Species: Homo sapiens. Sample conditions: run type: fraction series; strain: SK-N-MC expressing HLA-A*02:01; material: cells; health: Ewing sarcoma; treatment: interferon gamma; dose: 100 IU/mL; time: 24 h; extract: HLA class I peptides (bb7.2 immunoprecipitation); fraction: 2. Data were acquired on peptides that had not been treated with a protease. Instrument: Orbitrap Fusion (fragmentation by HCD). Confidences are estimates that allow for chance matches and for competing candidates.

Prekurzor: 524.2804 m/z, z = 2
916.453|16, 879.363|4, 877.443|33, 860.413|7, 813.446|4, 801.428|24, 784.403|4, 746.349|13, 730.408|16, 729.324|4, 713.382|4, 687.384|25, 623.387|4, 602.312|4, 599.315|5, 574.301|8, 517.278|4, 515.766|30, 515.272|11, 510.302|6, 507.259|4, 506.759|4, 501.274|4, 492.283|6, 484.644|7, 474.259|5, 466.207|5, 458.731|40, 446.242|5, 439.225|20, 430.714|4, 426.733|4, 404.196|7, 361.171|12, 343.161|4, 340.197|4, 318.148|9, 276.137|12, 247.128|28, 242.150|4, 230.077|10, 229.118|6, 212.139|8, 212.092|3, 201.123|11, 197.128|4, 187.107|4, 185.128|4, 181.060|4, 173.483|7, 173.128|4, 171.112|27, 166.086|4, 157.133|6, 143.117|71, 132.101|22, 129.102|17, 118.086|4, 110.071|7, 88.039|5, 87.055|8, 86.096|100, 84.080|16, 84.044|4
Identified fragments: 86.096: Imm-L/I, 143.117: a2, 458.731: b8++, 877.443: y7, 515.766: prec-NH3++, 247.128: y2, 171.112: b2, 687.384: b6, 801.428: b7, 132.101: y1, 439.225: y7++, 730.408: y6, 84.080: Imm-K-NH3, 916.453: b8, 361.171: y3, 276.137: internal M(ox)K, 515.272: prec-H2O++, 230.077: internal ND, 318.148: b3, 574.301: b5, 87.055: Imm-N, 860.413: y7-NH3, 404.196: internal M(ox)KQ, 229.118: y2-H2O, 510.302: b5-CH4SO, 474.259: y4, 88.039: Imm-D, 446.242: b4, 517.278: internal LM(ox)KQ, 713.382: y6-NH3, 623.387: b6-CH4SO, 84.044: Imm-Q-NH3, 430.714: y7-NH3++, 784.403: b7-NH3, 343.161: y3-H2O, 602.312: y5, 813.446: y7-CH4SO, 242.150: internal QL
Likeliest peptide: GLM(ox)KQLNDL - confident
PTMs: oxidation on M3; Formula: C44H78N12O15S; Backbone bonds with an ion: 7 of 8; From protein: Cell division cycle 5-like protein (CDC5L, Q99459); Residues: 730-738; Taxon: Homo sapiens